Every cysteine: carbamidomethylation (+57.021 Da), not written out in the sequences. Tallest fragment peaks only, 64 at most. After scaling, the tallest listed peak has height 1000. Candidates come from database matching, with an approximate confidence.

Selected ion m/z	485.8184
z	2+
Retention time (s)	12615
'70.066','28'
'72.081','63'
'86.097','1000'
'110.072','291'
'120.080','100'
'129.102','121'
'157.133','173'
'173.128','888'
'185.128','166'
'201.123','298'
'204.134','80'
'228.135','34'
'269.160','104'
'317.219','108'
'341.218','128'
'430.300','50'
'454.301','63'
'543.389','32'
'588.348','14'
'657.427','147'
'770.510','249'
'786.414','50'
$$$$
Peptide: SLINLLIGK, probability 99%
Elemental formula: C45H83N11O12; Matched intensity: 76%; Backbone bonds with an ion: 6 of 8; From protein: ATPase AAA-type core domain-containing protein (PP_0640, Q88Q58); Protein positions: 313-321; Taxon: Pseudomonas putida; Observed mass: 969.622 Da
Peaks accounted for: [(204.134, "y2"), (317.219, "y3"), (430.300, "y4"), (543.389, "y5"), (657.427, "y6"), (770.510, "y7"), (201.123, "b2"), (129.102, "y1-H2O"), (173.128, "a2"), (228.135, "internal-IN"), (341.218, "internal-LIN"), (454.301, "internal-LINL"), (86.097, "imm L/I")]

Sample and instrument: This sample is of Pseudomonas putida KT2440 origin. Experimental condition: strain: PaW85 (KT2440 isogenic); material: whole cells; genotype: wild type; medium: M9 glucose + casamino acids; time: mid-log phase. The proteins had been digested by trypsin. The instrument was LTQ Orbitrap XL.